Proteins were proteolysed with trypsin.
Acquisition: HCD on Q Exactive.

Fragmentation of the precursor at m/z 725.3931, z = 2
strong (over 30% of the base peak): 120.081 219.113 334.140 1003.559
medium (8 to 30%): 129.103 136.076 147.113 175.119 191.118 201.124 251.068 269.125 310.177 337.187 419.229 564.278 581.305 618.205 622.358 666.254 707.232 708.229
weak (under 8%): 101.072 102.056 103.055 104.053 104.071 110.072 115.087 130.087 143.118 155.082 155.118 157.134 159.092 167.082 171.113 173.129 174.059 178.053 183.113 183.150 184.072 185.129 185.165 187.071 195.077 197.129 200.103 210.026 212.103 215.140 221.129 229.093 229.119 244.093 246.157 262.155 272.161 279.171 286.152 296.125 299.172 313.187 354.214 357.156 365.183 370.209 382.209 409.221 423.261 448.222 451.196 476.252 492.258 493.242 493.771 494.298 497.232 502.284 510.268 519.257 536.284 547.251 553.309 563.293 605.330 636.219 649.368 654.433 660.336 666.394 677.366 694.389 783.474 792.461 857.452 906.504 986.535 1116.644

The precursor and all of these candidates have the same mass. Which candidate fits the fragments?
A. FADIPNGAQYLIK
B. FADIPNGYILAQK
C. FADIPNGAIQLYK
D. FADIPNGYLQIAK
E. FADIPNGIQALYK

Answer E: FADIPNGIQALYK.

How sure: 99%
Ions assigned:
- imm Q, 101.07
- imm F, 120.08
- y_1-H2O, 129.10
- y_1-NH3, 130.09
- imm Y, 136.08
- internal GI-CO, 143.12
- y_1, 147.11
- internal AL-CO, 157.13
- internal GI, 171.11
- internal AL, 185.13
- internal AD, 187.07
- a_2, 191.12
- internal QA, 200.10
- internal DI-CO, 201.12
- internal PN, 212.10
- b_2, 219.11
- internal DI, 229.12
- internal PNG, 269.13
- internal GIQ, 299.17
- y_2, 310.18
- internal IQA, 313.19
- b_3, 334.14
- internal GIQA, 370.21
- internal IPNG, 382.21
- y_3, 423.26
- internal QALY, 476.25
- y_9-NH3 2+, 493.77
- y_4, 494.30
- y_9 2+, 502.28
- internal PNGIQ, 510.27
- internal PNGIQA, 581.31
- y_5-NH3, 605.33
- y_5, 622.36
- y_7, 792.46
- y_8, 906.50
- y_9-NH3, 986.54
- y_9, 1003.56
- y_10, 1116.64